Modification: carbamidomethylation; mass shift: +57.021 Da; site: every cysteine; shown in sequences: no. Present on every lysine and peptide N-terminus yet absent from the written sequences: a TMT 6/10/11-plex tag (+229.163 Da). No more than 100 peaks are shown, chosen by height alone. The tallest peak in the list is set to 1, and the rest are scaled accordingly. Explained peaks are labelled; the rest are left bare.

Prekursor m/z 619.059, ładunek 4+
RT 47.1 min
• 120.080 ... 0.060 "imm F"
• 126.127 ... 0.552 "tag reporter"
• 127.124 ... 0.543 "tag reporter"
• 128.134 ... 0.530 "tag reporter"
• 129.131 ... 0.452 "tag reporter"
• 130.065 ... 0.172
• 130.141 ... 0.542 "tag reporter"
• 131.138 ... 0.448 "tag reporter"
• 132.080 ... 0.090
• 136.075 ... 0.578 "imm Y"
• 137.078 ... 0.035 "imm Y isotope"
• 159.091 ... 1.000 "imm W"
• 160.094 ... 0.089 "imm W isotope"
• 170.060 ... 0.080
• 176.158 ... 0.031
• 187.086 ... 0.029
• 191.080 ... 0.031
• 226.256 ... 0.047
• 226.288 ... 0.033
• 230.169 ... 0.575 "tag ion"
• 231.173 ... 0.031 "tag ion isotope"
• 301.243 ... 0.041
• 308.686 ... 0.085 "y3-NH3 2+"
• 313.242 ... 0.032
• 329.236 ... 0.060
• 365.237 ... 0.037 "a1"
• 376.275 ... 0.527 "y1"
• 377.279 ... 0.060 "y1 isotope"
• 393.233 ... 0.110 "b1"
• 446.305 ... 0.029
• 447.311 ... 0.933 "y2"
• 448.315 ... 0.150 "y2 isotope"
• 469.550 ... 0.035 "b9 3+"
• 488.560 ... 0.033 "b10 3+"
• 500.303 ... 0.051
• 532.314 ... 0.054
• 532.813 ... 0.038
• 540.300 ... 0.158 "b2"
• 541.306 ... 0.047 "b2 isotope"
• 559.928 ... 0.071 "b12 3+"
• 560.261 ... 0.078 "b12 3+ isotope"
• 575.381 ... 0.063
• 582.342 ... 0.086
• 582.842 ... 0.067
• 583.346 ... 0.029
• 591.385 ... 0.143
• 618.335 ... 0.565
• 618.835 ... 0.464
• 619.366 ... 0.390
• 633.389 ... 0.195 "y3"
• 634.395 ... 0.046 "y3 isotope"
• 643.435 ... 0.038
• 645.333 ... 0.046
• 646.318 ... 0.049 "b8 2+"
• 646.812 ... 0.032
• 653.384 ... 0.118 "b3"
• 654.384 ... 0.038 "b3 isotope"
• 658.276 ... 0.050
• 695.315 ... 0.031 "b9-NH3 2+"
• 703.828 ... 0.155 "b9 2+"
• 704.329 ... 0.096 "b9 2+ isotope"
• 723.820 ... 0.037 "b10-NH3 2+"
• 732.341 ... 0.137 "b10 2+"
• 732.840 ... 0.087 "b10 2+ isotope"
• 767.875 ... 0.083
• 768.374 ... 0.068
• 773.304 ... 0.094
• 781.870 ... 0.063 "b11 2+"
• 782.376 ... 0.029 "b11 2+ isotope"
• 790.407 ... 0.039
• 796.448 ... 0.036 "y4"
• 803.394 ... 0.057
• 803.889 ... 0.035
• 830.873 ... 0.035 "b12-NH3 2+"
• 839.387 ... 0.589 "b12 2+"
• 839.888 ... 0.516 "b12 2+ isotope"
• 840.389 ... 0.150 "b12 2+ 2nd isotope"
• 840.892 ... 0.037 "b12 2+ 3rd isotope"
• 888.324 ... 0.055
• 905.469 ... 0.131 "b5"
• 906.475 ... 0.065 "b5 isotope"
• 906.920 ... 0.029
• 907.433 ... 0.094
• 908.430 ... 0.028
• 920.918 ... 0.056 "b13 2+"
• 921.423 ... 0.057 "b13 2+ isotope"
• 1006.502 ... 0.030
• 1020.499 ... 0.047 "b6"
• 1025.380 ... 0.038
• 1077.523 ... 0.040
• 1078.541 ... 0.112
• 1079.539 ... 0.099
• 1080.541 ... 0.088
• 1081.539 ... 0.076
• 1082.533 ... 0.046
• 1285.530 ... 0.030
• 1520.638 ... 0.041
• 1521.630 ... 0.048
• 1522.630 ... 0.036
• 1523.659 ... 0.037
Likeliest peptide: YFLHDDRDDGVDYWAK
Assignment confidence: 0.99
Mods: only the fixed ones; Calculated mass: 2472.2116 Da; Matched intensity: 72%; Cleavages seen: 13 of 15; Protein: Bcl-2-associated transcription factor 1 (BCLAF1, Q9NYF8); Order taken from the database: H4-D5, R7-D8

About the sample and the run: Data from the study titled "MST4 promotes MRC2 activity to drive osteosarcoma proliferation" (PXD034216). This one is from Homo sapiens. Sample details: strain: SaOS-2; material: osteosarcoma cells; tmt mix: MST4 overexpression and empty vector control, three replicates each. Proteolytic enzyme: trypsin. Instrument: Orbitrap Fusion, HCD.